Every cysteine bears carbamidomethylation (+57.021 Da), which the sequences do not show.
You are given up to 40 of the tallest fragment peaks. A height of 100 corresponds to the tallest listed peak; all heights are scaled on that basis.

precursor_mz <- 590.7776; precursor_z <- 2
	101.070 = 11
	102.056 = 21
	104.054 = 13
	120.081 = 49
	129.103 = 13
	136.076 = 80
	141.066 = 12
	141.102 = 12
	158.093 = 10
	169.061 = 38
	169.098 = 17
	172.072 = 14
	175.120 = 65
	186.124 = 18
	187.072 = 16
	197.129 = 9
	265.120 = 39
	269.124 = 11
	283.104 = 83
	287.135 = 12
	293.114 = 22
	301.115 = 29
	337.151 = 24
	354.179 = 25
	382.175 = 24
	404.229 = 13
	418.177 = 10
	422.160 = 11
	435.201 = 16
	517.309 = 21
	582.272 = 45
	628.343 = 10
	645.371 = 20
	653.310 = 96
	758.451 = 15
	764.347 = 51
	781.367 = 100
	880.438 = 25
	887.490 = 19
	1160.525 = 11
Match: EGNVQAFMER
ID confidence: firm
Monoisotopic mass: 1179.5343 Da
Share of listed intensity explained: 65%
Backbone bonds with an ion: 7 of 9
Source protein: AAA-ATPase-like domain-containing protein (TPHV1_40173, A0A0B7H0A8)
Neutral mass: 1179.541 Da
Stretches of unproven order: E1-G2, M8-E9
Matched peaks: [(781.367, "y(6)"), (653.310, "y(5)"), (283.104, "b(3)-H2O"), (175.120, "y(1)"), (764.347, "y(6)-NH3"), (120.081, "imm F"), (582.272, "y(4)"), (169.061, "b(2)-H2O"), (301.115, "b(3)"), (880.438, "y(7)"), (382.175, "b(4)-H2O"), (102.056, "a(1)"), (187.072, "b(2)"), (435.201, "y(3)"), (172.072, "internal GN"), (104.054, "imm M"), (287.135, "y(2)-NH3"), (101.070, "imm Q"), (418.177, "y(3)-NH3"), (158.093, "y(1)-NH3")]
Probably mixed in: YEELQITAGR (2+), giving b(2) 293.114, y(4) 404.229, b(3) 422.160, y(5) 517.309, y(6) 645.371, y(7) 758.451

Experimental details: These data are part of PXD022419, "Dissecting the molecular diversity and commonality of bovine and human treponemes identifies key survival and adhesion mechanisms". The sample: material: cell pellet. The protease here was trypsin. The mass spectrometer was Q Exactive.